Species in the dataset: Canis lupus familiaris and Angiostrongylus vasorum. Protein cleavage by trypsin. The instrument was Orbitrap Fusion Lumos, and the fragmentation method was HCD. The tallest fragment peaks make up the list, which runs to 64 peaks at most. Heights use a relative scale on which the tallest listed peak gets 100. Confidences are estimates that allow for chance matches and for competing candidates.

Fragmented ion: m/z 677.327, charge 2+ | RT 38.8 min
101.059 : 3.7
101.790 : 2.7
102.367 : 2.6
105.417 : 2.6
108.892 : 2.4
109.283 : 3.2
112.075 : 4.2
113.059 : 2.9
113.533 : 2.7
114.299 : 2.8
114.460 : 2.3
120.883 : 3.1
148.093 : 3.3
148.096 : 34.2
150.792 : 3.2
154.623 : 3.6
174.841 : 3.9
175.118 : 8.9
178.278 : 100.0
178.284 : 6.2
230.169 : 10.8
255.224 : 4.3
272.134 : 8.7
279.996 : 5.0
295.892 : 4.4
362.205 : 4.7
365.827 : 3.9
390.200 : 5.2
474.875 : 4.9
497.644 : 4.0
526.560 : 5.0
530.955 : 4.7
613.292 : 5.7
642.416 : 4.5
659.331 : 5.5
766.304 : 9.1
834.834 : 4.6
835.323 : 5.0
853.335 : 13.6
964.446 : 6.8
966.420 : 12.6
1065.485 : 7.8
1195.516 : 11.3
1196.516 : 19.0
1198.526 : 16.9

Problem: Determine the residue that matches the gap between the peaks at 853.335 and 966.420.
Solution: Observed difference: 113.085. Matching residue: leucine or isoleucine (L/I). Residue mass: 113.084.

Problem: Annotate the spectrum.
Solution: b5 at 853.335, b6 at 966.420, tag ion at 230.169, b4 at 766.304, y1 at 175.118, y2-NH3 at 272.134, b7 at 1065.485, y8 at 964.446, b1 at 390.200, b5-H2O at 835.323, a1 at 362.205

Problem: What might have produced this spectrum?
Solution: [TMT6plex]-C[Carbamidomethyl]C[Carbamidomethyl]SESLVNR
Certainty: 0.99
Close rivals: nothing close

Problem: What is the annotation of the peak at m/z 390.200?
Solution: That's b1 at m/z 390.200, in other words the first residue (C), charge 1+.

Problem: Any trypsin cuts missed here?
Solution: None were missed.

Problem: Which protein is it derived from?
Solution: Albumin (ALB, P49822, Canis lupus), residues 500 to 508.